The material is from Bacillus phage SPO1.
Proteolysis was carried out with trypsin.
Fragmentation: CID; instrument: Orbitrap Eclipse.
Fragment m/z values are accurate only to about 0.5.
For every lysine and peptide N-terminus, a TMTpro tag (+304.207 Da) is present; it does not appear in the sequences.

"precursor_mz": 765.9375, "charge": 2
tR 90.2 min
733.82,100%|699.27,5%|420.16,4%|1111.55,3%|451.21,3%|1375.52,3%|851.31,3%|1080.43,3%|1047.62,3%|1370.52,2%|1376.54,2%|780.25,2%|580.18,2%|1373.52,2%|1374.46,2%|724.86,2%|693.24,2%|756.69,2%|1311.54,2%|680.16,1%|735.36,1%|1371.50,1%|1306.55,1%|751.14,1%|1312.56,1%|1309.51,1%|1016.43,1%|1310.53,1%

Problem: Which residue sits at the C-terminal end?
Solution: It is lysine (K).

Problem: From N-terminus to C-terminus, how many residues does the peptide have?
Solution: 8 residues.

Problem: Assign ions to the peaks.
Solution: y1 451.21; y2 580.18; y3 693.24; y4 780.25; y5 851.31; y7 1111.55; b1 420.16; b7 1080.43

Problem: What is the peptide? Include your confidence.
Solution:
1) DM[+15.9949]IASLEK, probability 99%

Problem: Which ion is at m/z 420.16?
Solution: That's b1 at m/z 420.16, in other words the first residue (D), charge 1+.

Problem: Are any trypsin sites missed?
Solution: It has none.